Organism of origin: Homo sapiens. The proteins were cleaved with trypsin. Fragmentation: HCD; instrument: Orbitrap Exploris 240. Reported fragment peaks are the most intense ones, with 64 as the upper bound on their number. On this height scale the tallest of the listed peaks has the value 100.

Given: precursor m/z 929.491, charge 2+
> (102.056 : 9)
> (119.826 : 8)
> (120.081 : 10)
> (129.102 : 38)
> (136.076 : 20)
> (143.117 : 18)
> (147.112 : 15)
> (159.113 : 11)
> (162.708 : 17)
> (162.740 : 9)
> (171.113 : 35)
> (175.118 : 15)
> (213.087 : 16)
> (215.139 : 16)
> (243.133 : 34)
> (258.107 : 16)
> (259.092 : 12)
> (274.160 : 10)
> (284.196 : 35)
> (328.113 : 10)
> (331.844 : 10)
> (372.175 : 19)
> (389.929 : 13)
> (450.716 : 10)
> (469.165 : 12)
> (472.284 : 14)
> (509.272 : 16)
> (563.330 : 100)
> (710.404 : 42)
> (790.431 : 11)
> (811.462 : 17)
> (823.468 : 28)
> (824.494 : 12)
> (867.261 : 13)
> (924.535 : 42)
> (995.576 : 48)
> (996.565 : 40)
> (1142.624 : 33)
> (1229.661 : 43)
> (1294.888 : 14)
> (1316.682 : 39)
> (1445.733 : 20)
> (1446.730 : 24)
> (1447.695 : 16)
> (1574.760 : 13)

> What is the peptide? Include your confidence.
GLLEESSFATLFPKYR
Match probability: 99%

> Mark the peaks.
175.118 (y1), 563.330 (y4), 710.404 (y5), 823.468 (y6), 924.535 (y7), 995.576 (y8), 1142.624 (y9), 1229.661 (y10), 1316.682 (y11), 1445.733 (y12), 1574.760 (y13), 171.113 (b2), 284.196 (b3), 143.117 (a2), 215.139 (TL internal), 243.133 (LE internal), 259.092 (EE internal), 372.175 (LEE internal), 102.056 (imm(E)), 120.081 (imm(F)), 136.076 (imm(Y)), 1446.730 (y12 isotope)

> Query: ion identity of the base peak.
The ion y4 accounts for m/z 563.330: the last 4 residues (PKYR), charge 1+.